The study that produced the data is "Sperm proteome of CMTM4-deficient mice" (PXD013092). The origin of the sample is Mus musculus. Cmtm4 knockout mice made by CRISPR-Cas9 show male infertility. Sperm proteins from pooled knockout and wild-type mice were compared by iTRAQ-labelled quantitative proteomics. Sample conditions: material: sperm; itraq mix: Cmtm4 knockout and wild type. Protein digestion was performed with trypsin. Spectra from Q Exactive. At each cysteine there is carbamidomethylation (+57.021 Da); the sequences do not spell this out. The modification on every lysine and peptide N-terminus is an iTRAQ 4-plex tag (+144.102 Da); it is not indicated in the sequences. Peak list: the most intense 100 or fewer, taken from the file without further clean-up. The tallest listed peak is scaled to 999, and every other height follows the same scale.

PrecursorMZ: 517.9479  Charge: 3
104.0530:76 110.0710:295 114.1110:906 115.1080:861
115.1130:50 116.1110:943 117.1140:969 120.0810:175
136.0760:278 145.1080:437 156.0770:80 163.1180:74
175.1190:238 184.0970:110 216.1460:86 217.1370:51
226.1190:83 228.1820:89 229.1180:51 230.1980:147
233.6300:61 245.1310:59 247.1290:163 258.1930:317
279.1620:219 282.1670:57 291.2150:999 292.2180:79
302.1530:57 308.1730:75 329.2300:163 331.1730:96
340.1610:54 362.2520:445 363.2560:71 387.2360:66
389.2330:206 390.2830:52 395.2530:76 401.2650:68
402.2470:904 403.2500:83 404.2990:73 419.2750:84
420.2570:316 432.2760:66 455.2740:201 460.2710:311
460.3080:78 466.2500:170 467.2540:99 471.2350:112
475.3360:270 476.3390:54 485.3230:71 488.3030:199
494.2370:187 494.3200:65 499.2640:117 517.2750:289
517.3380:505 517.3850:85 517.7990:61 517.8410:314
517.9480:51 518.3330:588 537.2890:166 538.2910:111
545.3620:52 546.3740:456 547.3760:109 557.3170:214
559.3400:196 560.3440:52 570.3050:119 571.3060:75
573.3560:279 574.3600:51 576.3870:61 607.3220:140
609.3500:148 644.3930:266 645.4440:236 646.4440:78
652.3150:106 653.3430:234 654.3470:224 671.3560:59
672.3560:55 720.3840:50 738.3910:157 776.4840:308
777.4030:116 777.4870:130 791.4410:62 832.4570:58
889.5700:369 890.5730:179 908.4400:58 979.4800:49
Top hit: ALMLAMGYHEK
Estimated probability: 0.99
Modified residues: only the fixed ones
Calculated monoisotopic mass: 1550.8193 Da
Mass error: +1.7 ppm
Backbone bonds with an ion: 10 of 10
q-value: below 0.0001
From protein: NEDD8 ultimate buster 1 (Nub1, P54729)
Residues: 232-242
Precursor neutral mass: 1550.822 Da
Order taken from the database: none
Peak assignments: 104.05 -> imm. M | 110.07 -> imm. H | 114.11 -> reporter ion | 115.11 -> reporter ion | 115.11 -> reporter ion | 116.11 -> reporter ion | 117.11 -> reporter ion | 136.08 -> imm. Y | 145.11 -> whole tag | 216.15 -> b1 | 279.16 -> y3^2 | 291.22 -> y1 | 292.22 -> y1 13C | 329.23 -> b2 | 402.25 -> y2-H2O | 403.25 -> y2-H2O 13C | 420.26 -> y2 | 432.28 -> a3 | 460.27 -> b3 | 517.95 -> p^3 | 545.36 -> a4 | 557.32 -> y3 | 573.36 -> b4 | 574.36 -> b4 13C | 644.39 -> b5 | 720.38 -> y4 | 777.40 -> y5 | 832.46 -> b7 | 908.44 -> y6 | 979.48 -> y7